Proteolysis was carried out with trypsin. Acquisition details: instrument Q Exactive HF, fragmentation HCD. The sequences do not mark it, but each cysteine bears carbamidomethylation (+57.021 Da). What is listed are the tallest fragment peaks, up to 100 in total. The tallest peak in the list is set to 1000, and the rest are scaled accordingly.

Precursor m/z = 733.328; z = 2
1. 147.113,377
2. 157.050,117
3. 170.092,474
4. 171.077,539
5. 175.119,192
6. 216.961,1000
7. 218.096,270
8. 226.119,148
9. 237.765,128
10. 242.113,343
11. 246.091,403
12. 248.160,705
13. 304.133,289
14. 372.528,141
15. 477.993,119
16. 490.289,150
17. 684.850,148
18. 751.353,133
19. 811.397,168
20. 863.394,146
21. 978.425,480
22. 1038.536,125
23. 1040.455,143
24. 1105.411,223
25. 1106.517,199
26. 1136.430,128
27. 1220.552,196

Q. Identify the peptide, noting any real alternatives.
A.
* NMNKDDEEEITK 0.99

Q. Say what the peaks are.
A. {"147.113": "y1", "218.096": "a2", "246.091": "b2", "248.160": "y2", "490.289": "y4", "863.394": "y7", "978.425": "y8", "1105.411": "b9", "1106.517": "y9", "1220.552": "y10"}

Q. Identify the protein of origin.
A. Tenascin (TNC, F1MRZ6), residues 748 to 759.

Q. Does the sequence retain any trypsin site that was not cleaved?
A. The peptide has 1, after K4.

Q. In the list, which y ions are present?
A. y1, y2, y4, y7, y8, y9 and y10.

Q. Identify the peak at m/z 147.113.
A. What appears at m/z 147.113 is y1, namely the last residue (K), charge 1+.